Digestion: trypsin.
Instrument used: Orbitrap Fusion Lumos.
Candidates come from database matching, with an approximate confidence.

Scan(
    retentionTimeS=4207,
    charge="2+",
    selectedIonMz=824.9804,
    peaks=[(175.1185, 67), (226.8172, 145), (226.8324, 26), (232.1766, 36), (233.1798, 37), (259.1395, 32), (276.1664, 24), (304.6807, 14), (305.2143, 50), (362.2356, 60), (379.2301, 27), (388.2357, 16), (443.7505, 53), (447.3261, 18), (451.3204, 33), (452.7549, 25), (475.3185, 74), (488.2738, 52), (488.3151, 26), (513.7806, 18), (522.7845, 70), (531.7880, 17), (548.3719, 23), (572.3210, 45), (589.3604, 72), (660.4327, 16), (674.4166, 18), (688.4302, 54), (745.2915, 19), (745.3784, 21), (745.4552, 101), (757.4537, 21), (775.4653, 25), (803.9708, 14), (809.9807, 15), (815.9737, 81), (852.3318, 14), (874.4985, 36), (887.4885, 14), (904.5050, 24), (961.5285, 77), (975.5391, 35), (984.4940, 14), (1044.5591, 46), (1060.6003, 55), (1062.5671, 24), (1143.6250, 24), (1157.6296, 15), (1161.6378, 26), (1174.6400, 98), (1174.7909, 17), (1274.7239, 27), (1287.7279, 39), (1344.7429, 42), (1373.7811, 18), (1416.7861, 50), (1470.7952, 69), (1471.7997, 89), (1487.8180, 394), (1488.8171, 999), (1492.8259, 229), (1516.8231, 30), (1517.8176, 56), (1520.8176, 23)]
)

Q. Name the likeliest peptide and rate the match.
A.
1. (tmtpro)-GLNVSEASVLVTR (99%)

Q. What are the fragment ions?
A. y7 (745.4552), y11 (1174.6400), p-H2O^2 (815.9737), y9 (961.5285), b2 (475.3185), b3 (589.3604), y1 (175.1185), b1 (362.2356), y10 (1060.6003), b4 (688.4302), whole tag (305.2143), b8-H2O (1044.5591), y12 (1287.7279), y8 (874.4985), b7 (975.5391), y2-NH3 (259.1395), b10 (1274.7239), y4 (488.3151), b9 (1161.6378), b5 (775.4653), y2 (276.1664), b8 (1062.5671), b9-H2O (1143.6250), b6 (904.5050), b5-H2O (757.4537), b11 (1373.7811), a2 (447.3261), y6 (674.4166), a4 (660.4327)

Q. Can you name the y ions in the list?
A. y1, y2, y4, y6, y7, y8, y9, y10, y11 and y12.

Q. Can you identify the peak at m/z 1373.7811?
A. m/z 1373.7811: b11, the first 11 residues (GLNVSEASVLV), charge 1+.

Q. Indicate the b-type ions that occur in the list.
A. b1, b2, b3, b4, b5, b6, b7, b8, b9, b10 and b11.

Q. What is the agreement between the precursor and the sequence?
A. A theoretical m/z of 824.9813 puts the error at -1.1 ppm.